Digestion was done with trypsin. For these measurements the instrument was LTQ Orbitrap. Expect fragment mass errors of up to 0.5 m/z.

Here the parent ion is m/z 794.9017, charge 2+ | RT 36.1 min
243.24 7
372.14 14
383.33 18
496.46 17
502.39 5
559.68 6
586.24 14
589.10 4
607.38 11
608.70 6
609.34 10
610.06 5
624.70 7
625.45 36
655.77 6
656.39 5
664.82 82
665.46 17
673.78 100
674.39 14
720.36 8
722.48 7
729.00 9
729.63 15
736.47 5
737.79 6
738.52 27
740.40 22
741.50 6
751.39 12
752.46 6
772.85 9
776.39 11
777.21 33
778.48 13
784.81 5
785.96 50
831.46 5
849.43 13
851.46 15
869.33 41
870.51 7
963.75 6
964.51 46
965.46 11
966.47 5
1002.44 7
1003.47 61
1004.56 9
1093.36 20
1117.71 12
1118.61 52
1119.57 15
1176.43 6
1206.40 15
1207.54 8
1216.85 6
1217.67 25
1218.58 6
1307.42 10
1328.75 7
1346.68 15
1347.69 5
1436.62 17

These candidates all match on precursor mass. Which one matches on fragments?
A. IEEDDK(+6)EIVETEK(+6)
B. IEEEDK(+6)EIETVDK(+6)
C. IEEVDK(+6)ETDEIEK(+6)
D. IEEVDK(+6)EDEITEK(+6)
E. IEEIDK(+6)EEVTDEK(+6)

Option: D; peptide: IEEVDK(+6)EDEITEK(+6). Matched b and y ions: 12 for A, 9 for B, 18 for C, 24 for D and 10 for E.

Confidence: very high, 99%
Annotated peaks: 383.33 [y3], 496.46 [y4], 625.45 [y5], 740.40 [y6], 869.33 [y7], 1003.47 [y8], 502.39 [y8 2+], 1118.61 [y9], 1217.67 [y10], 609.34 [y10 2+], 1346.68 [y11], 673.78 [y11 2+], 738.52 [y12 2+], 243.24 [b2], 372.14 [b3], 586.24 [b5], 720.36 [b6], 849.43 [b7], 964.51 [b8], 1093.36 [b9], 1206.40 [b10], 1307.42 [b11], 1436.62 [b12], 607.38 [y5-H2O], 722.48 [y6-H2O], 851.46 [y7-H2O], 1328.75 [y11-H2O], 664.82 [y11-H2O 2+], 831.46 [b7-H2O], 785.96 [precursor-H2O 2+], 741.50 [y6 M+1], 870.51 [y7 M+1], 965.46 [b8 M+1], 1004.56 [y8 M+1], 1119.57 [y9 M+1], 1207.54 [b10 M+1], 1218.58 [y10 M+1], 1347.69 [y11 M+1]